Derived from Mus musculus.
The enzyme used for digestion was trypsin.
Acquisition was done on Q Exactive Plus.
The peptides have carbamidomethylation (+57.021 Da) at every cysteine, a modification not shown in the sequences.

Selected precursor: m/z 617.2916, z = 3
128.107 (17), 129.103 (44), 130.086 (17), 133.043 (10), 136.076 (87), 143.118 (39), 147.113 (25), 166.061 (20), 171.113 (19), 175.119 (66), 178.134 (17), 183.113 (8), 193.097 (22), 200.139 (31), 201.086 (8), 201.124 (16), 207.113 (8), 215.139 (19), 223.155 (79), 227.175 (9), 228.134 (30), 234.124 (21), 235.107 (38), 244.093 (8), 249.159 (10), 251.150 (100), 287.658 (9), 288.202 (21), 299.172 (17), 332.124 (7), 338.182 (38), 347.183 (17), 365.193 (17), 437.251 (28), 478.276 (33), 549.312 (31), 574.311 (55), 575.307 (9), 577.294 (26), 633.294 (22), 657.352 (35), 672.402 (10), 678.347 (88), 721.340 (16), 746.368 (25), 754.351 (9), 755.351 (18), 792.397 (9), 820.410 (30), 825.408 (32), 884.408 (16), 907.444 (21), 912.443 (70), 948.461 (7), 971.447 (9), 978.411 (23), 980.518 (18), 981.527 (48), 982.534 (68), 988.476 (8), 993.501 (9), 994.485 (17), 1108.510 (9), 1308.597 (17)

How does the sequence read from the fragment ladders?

The precursor ion at m/z 617.2916 carries charge 3+, so its neutral mass is 1848.853 Da.

y series | from C-terminus | start H2O + H+ (19.018):
y1 175.119: +156.101 = R
y2 338.182: +163.063 = Y
y3 437.251: +99.069 = V
y4 574.311: +137.060 = H
y5 721.340: +147.029 = M(+15.99)
y6 884.408: +163.068 = Y
y7 971.447: +87.039 = S
Subtracting the last y ion from MH+: 878.41 = an unresolved gap

We read the b series from the N-terminus, starting from a proton (1.007):
b2 251.150: +250.143 = possibly H + L/I (order not shown)
b3 365.193: +114.043 = N
b4 478.276: +113.083 = L/I
b5 549.312: +71.036 = A
b7 792.397: +243.085 = possibly D + Q, or E + N, or G + W (order not shown)

Given the precursor mass, the b ion at 792.397 and the y ion at 971.447 break bonds that are 87.02 apart: S

From these steps alone: [250.143]NLA[243.085]SSYM(ox)HVYR. Read L as L or I.

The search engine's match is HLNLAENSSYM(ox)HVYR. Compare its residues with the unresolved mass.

- HL: calculated 250.143, observed 250.143
- EN: calculated 243.086, observed 243.085
Peptide mass: 1848.858 Da (calculated).

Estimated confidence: secure
Labelled peaks:
ion	m/z
Y immonium	136.08
y1	175.12
LN-CO internal	200.14
AE internal	201.09
a2	223.16
LN internal	228.13
EN internal	244.09
b2	251.15
y4++	287.66
NLA internal	299.17
y2	338.18
b3-H2O	347.18
b3	365.19
y3	437.25
b4	478.28
b5	549.31
y4	574.31
y5	721.34
b7	792.40
y6-CH4SO	820.41
y6	884.41
y7-CH4SO	907.44
b9-H2O	948.46
y7	971.45
y9-CH4SO	1108.51
y11-CH4SO	1308.60